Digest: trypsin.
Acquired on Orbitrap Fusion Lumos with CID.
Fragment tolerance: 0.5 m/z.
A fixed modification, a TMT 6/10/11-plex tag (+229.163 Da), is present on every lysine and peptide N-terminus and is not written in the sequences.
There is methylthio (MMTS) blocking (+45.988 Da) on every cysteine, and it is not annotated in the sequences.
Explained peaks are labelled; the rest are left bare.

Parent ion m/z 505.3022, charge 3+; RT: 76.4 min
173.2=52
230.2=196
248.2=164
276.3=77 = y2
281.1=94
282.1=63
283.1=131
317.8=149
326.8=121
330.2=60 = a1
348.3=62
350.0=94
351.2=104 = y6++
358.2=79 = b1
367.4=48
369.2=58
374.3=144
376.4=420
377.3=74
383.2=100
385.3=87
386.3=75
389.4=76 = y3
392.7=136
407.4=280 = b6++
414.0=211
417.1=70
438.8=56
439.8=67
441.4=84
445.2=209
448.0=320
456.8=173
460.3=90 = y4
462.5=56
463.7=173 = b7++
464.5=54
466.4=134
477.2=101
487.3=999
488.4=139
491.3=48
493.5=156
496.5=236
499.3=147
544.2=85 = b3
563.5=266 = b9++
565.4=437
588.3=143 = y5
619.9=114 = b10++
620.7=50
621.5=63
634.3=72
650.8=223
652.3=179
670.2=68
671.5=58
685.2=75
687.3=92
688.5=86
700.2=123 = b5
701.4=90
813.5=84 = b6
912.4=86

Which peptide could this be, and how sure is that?
#1 QADGVLLQAITR | 99%

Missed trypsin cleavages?
No site was missed.

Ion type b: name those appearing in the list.
b1, b3, b5, b6, b7, b9 and b10.

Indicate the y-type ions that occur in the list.
y2, y3, y4, y5 and y6.

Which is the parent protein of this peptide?
Cadherin EGF LAG seven-pass G-type receptor 2 (CELSR2, Q9HCU4), residues 1648 to 1659.